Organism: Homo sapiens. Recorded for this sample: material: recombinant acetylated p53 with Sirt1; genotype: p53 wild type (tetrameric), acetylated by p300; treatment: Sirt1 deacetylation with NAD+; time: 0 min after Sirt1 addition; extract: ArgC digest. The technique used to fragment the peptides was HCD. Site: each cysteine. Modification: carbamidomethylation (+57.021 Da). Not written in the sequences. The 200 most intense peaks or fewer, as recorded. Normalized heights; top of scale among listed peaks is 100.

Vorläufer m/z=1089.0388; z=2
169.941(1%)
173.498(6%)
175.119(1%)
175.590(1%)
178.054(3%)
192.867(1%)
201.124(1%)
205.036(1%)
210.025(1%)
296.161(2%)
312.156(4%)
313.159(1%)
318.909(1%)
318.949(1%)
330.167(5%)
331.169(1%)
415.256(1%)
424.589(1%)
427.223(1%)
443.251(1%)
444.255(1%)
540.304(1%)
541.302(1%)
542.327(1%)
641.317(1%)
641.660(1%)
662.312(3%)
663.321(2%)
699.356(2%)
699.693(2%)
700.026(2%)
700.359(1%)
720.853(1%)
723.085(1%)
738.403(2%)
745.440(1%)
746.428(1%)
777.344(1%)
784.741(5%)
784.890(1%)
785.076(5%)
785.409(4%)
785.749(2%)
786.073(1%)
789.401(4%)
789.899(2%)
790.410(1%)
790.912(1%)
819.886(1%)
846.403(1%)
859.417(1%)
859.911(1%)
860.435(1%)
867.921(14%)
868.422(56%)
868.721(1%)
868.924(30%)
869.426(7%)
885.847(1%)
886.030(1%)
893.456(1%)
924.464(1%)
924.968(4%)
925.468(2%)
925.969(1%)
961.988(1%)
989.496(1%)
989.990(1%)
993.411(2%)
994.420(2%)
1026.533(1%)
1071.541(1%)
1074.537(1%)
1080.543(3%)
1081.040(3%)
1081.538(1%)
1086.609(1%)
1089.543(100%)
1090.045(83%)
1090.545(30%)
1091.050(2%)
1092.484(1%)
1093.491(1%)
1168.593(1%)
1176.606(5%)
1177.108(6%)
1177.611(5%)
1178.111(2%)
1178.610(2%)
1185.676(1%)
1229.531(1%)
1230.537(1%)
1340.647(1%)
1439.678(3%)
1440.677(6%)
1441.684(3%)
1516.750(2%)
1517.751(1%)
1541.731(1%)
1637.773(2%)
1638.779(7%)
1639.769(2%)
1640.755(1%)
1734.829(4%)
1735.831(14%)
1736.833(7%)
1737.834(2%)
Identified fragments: 867.921 -> y16(2+); 330.167 -> b3; 312.156 -> b3-18; 1734.829 -> y16; 662.312 -> y6; 1439.678 -> y13; 994.420 -> y9 M+1; 1637.773 -> y15; 993.411 -> y9; 296.161 -> internal PPT; 738.403 -> b7; 663.321 -> y6 M+1; 443.251 -> b4; 331.169 -> b3 M+1; 415.256 -> a4; 1093.491 -> y10 M+1; 1092.484 -> y10; 201.124 -> b2; 540.304 -> b5; 313.159 -> b3-18 M+1; 924.464 -> y17(2+); 175.119 -> y1; 444.255 -> b4 M+1; 427.223 -> internal SELP; 777.344 -> y7; 541.302 -> b5 M+1
Call: LSELPPTPLHVSEDSSSPER (very strong)
PTMs: none; Molecular formula: C93H149N25O35; Error: -0.8 ppm; Cleavages seen: 10 of 19; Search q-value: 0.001; From protein: NAD-dependent protein deacetylase sirtuin-1 (SIRT1, Q96EB6); Protein positions: 524-543